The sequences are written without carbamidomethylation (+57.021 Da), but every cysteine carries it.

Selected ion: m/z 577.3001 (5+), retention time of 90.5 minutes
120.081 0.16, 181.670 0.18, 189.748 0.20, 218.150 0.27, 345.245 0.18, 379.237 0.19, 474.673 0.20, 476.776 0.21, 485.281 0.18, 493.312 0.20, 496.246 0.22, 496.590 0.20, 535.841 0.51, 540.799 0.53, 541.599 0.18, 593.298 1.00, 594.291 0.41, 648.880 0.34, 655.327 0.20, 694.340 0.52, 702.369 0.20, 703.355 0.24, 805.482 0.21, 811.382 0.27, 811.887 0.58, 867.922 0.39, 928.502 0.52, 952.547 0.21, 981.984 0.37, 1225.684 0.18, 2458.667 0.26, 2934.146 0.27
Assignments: {"120.081": "imm. F", "218.150": "y2", "496.246": "y4", "593.298": "y5", "694.340": "y6", "811.382": "b14 2+", "867.922": "b15 2+", "981.984": "b17 2+"}
Proposed peptides:
* SHESAPKKEVYFM[+15.9949]AIIDILTPYDAK 0.90
Calculated mass: 2881.4572 Da
Mass error: +2.4 ppm
Cleavages seen: 7 of 24
Source protein: Phosphatidylinositol 5-phosphate 4-kinase type-2 beta (Pip4k2b, O88377)
Residues: 353-377
Taxon: Rattus norvegicus
Neutral mass: 2881.464 Da
Order taken from the database: S1-A14, I16-D17, Y22-D23, A24-K25

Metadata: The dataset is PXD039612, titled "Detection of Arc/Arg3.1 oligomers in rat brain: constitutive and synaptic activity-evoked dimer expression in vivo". Organism: Rattus norvegicus. The proteins had been digested by trypsin. Setup: Orbitrap Exploris 480, HCD.